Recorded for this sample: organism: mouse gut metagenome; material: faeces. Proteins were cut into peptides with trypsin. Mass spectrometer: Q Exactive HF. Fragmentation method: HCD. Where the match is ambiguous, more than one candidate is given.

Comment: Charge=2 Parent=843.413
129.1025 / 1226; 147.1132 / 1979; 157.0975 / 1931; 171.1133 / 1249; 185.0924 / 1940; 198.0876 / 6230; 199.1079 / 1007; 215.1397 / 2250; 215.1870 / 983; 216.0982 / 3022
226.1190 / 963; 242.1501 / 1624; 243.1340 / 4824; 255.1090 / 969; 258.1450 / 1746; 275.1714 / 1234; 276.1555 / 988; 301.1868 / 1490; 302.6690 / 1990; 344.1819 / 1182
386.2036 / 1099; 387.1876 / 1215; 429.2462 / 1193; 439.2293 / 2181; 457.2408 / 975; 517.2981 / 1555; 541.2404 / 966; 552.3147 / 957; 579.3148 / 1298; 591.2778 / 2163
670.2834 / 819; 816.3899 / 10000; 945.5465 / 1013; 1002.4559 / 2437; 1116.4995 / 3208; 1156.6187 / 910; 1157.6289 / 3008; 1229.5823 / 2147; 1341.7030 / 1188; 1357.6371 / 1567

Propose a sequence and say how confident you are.
GSALGALNGEPQWEEK (99%)

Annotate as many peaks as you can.
129.10  y1-H2O
147.11  y1
171.11  int. LG
198.09  b3-H2O
216.10  b3
226.12  int. PQ
242.15  int. ALG
258.15  y2-H2O
276.16  y2
386.20  b5
387.19  y3-H2O
429.25  a6
439.23  b6-H2O
457.24  b6
541.24  int. EPQW
552.31  b7-H2O
591.28  y4
670.28  int. PQWEE
816.39  y6
1002.46  y8
1116.50  y9
1229.58  y10
1357.64  y12

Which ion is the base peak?
It is y6 at m/z 816.3899: the last 6 residues (PQWEEK), charge 1+.

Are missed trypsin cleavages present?
It has none.

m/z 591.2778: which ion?
m/z 591.2778 is y4: the last 4 residues (WEEK), charge 1+.

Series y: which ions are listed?
y1, y2, y4, y6, y8, y9, y10 and y12.